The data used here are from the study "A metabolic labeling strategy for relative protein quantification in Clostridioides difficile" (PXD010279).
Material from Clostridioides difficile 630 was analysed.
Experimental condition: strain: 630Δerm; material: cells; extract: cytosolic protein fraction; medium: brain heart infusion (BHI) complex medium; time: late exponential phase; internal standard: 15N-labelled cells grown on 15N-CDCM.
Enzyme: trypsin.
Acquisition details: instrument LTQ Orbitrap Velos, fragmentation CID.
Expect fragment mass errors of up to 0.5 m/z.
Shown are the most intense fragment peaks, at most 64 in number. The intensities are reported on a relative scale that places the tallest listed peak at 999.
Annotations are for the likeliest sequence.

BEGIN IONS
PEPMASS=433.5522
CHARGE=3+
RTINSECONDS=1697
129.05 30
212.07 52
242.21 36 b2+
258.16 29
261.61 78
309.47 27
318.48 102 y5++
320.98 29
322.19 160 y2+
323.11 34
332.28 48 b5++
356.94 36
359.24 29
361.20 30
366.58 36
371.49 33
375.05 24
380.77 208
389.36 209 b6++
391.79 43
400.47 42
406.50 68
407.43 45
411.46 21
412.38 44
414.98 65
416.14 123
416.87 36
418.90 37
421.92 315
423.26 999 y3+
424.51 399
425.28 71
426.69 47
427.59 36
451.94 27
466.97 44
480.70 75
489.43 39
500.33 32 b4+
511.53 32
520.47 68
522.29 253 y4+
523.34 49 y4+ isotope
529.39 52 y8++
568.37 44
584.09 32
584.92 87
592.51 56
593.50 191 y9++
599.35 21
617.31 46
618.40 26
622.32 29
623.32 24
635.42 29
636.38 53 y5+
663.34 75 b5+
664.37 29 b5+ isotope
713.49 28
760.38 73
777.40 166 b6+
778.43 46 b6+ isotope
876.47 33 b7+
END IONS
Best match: IKEEYNVTM[Oxidation]R [near certain, 99%]
Chemical formula: C55H91N15O19S
Theoretical neutral mass: 1297.6336 Da
Mass error: +0.9 ppm
Share of listed intensity explained: 47%
Backbone bonds with an ion: 7 of 9